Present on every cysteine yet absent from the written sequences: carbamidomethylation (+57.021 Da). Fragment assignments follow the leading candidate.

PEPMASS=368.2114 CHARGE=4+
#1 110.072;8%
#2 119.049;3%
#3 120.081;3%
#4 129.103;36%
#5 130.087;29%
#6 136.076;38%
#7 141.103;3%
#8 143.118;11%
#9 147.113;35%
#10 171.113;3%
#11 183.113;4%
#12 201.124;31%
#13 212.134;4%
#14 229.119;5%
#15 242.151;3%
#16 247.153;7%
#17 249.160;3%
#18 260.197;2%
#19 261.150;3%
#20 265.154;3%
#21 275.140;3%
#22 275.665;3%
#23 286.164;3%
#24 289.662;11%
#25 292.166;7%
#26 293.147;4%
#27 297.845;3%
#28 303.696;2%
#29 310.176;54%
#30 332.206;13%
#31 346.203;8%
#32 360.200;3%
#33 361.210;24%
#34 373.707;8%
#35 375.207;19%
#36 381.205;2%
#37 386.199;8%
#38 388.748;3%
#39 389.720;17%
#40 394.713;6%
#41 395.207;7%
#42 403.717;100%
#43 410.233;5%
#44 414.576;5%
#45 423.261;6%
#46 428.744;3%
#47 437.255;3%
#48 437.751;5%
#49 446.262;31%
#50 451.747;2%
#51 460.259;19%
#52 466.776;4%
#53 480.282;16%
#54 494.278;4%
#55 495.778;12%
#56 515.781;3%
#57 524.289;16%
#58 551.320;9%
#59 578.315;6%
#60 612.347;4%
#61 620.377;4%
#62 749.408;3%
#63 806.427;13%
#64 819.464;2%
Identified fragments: [(110.072, "H immonium"), (129.103, "y1-H2O"), (130.087, "y1-NH3"), (136.076, "Y immonium"), (143.118, "internal-GI-CO"), (147.113, "y1"), (171.113, "internal-GI"), (201.124, "a2"), (212.134, "y3(2+)"), (229.119, "b2"), (242.151, "internal-GIA"), (292.166, "y2-H2O"), (293.147, "y2-NH3"), (310.176, "y2"), (375.207, "b6(2+)"), (394.713, "b7-H2O(2+)"), (395.207, "b7-NH3(2+)"), (403.717, "b7(2+)"), (414.576, "y11(3+)"), (423.261, "y3"), (451.747, "b8-NH3(2+)"), (460.259, "b8(2+)"), (480.282, "y4"), (495.778, "b9(2+)"), (515.781, "b10-NH3(2+)"), (524.289, "b10(2+)"), (551.320, "y5"), (612.347, "b5"), (749.408, "b6"), (806.427, "b7")]
Candidate: DLLRNHGIAGLYK, 99%
Modified residues: none; Chemical formula: C66H108N20O18; Calculated mass: 1468.8150 Da; Mass error: +1.0 ppm; Matched intensity: 71%; Cleavages seen: 9 of 12; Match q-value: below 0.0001; Organism: Mus musculus

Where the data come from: Species: Mus musculus. Proteins extracted in 4% SDS, acetone precipitated, reduced/alkylated, LysC/trypsin digested, SDB-RPS StageTip desalted; Easy nLC 1000 with 50 cm C18 column, 240 min gradient, Q Exactive Plus DDA top10 HCD; MaxQuant LFQ. Experimental condition: material: primary hepatocytes; genotype: liver-specific Cluh knockout. The digestion used trypsin. Spectra were acquired by HCD fragmentation.